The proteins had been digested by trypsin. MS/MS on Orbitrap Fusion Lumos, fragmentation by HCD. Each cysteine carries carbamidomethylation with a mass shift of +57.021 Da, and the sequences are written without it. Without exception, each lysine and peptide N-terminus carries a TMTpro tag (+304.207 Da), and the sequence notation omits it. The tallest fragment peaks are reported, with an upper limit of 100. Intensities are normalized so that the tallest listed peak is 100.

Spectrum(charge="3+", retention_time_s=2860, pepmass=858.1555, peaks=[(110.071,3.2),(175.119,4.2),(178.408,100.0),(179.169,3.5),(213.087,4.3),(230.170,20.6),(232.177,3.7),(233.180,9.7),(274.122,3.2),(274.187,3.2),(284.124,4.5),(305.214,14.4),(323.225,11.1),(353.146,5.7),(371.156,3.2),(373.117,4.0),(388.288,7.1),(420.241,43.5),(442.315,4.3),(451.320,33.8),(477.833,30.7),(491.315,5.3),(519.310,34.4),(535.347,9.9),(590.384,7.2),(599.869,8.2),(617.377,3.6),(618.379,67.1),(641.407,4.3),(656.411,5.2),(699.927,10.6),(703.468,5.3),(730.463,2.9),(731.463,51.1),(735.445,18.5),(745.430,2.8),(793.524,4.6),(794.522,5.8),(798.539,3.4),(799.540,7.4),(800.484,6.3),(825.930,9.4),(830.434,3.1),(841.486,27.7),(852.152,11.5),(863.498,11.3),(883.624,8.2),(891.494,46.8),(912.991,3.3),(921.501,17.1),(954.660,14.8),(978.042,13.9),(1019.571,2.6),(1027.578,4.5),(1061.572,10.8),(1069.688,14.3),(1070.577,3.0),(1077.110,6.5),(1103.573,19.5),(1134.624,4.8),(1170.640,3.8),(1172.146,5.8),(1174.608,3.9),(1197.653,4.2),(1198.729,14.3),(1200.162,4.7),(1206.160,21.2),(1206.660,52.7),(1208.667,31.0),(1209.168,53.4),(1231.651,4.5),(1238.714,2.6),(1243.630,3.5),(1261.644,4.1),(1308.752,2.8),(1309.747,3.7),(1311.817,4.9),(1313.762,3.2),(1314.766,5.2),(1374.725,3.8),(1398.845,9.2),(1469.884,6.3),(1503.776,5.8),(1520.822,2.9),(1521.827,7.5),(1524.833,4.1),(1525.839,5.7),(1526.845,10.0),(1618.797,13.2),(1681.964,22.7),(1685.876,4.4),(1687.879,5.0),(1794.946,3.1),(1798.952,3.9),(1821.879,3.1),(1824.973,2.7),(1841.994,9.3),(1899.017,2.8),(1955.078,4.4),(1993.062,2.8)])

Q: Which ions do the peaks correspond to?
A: 618.38 (b3), 731.46 (b4), 891.49 (b5), 420.24 (b1), 519.31 (b2), 451.32 (y1), 477.83 (y3++), 841.49 (y10++), 1681.96 (y10), 1103.57 (b7), 735.45 (y8++), 921.50 (y11++), 954.66 (y3), 305.21 (whole tag), 1198.73 (y5), 1069.69 (y4), 978.04 (y12++), 1618.80 (b12), 852.15 (prec-H2O+++), 863.50 (a5), 1061.57 (b14++), 699.93 (y7++), 535.35 (y4++), 1841.99 (y11), 1398.85 (y7), 883.62 (y2), 599.87 (y5++), 590.38 (a3), 1077.11 (y14++), 1469.88 (y8), 1503.78 (b11), 491.32 (a2), 703.47 (a4), 656.41 (y6++), 1311.82 (y6), 284.12 (PDA internal), 1027.58 (y13++), 1955.08 (y12), 442.32 (y2++), 213.09 (PD internal), 1261.64 (b9), 373.12 (CPD internal), 1174.61 (b8), 1374.73 (b10), 1243.63 (b9-H2O), 912.99 (y11-NH3++), 371.16 (PDAS internal), 274.12 (IC internal), 1824.97 (y11-NH3)

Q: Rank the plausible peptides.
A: DVVICPDASLEDAKK
Chance of being right: 0.99
Competing matches: none

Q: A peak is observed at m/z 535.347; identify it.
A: The peak at m/z 535.347 is y4++: the last 4 residues (DAKK), charge 2+.

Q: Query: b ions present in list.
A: b1, b2, b3, b4, b5, b7, b8, b9, b10, b11, b12 and b14.

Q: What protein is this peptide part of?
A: Parkinson disease protein 7 (PARK7, Q99497), residues 49 to 63.